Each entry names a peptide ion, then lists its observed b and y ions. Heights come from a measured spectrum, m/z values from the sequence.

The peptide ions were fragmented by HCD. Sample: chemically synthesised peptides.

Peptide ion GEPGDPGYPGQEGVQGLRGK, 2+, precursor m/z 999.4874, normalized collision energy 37
  (187.071,3) b(2)
  (360.235,4) y(3)
  (530.341,8) y(5)
  (613.336,25) y(12)(2+)
  (658.399,4) y(6)
  (694.868,5) y(13)(2+)
  (771.905,27) y(15)(2+)
  (773.310,4) b(8)
  (814.489,13) y(8)
  (906.455,6) y(18)(2+)
  (943.532,9) y(9)
  (1071.591,4) y(10)
  (1128.612,10) y(11)
  (1225.665,100) y(12)
  (1388.728,5) y(13)
  (1445.750,7) y(14)
  (1542.802,22) y(15)

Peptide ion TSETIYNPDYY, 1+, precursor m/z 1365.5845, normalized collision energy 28
  (189.087,3) b(2)
  (318.130,9) b(3)
  (345.145,14) y(2)
  (419.177,24) b(4)
  (460.171,3) y(3)
  (532.261,19) b(5)
  (557.224,100) y(4)
  (671.267,36) y(5)
  (695.325,14) b(6)
  (809.368,17) b(7)
  (834.330,7) y(6)
  (906.420,2) b(8)
  (947.415,1) y(7)
  (1021.447,3) b(9)
  (1048.462,1) y(8)
  (1184.511,5) b(10)

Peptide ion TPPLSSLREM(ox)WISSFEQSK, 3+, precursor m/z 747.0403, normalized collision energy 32
  (147.113,12) y(1)
  (199.108,37) b(2)
  (234.145,24) y(2)
  (296.160,8) b(3)
  (362.203,13) y(3)
  (409.245,2) b(4)
  (491.246,11) y(4)
  (496.277,2) b(5)
  (583.309,2) b(6)
  (638.314,7) y(5)
  (725.346,10) y(6)
  (772.364,2) y(12)(2+)
  (812.378,32) y(7)
  (828.906,2) y(13)(2+)
  (872.422,7) y(14)(2+)
  (874.937,2) b(15)(2+)
  (915.938,37) y(15)(2+)
  (925.463,7) y(8)
  (939.459,2) b(16)(2+)
  (972.480,23) y(16)(2+)
  (1003.488,2) b(17)(2+)
  (1021.007,100) y(17)(2+)
  (1069.533,3) y(18)(2+)
  (1111.542,5) y(9)
  (1128.572,2) b(10)
  (1743.837,3) y(14)

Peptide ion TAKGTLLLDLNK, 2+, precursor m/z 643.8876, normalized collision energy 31
  (147.113,20) y(1)
  (173.092,14) b(2)
  (261.156,34) y(2)
  (301.187,7) b(3)
  (343.216,1) b(7)(2+)
  (358.208,14) b(4)
  (374.240,33) y(3)
  (459.256,9) b(5)
  (489.267,25) y(4)
  (557.845,100) y(10)(2+)
  (572.340,11) b(6)
  (593.364,14) y(11)(2+)
  (602.351,23) y(5)
  (685.424,12) b(7)
  (715.435,22) y(6)
  (798.508,7) b(8)
  (828.519,16) y(7)
  (913.535,16) b(9)
  (929.567,13) y(8)
  (986.588,70) y(9)
  (1026.619,4) b(10)
  (1114.683,13) y(10)
  (1140.662,4) b(11)

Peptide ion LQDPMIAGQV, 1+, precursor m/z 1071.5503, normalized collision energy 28
  (242.150,5) b(2)
  (357.177,24) b(3)
  (454.230,7) b(4)
  (487.287,20) y(5)
  (585.270,52) b(5)
  (698.354,100) b(6)
  (715.381,66) y(7)
  (769.391,75) b(7)
  (826.413,20) b(8)
  (830.408,9) y(8)
  (954.471,25) b(9)

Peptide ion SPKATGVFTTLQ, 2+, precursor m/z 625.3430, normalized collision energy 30
  (147.076,100) y(1)
  (260.160,57) y(2)
  (313.187,7) b(3)
  (361.208,11) y(3)
  (394.719,7) b(8)(2+)
  (445.243,15) b(9)(2+)
  (462.256,6) y(4)
  (485.272,9) b(5)
  (641.362,48) b(7)
  (788.430,30) b(8)
  (889.478,16) b(9)
  (990.525,39) b(10)
  (1103.609,21) b(11)

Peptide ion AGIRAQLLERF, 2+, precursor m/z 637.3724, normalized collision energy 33
  (322.187,100) y(2)
  (554.833,100) b(10)(2+)
  (710.431,50) b(7)
  (823.515,50) b(8)
  (876.494,100) y(7)
  (952.557,100) b(9)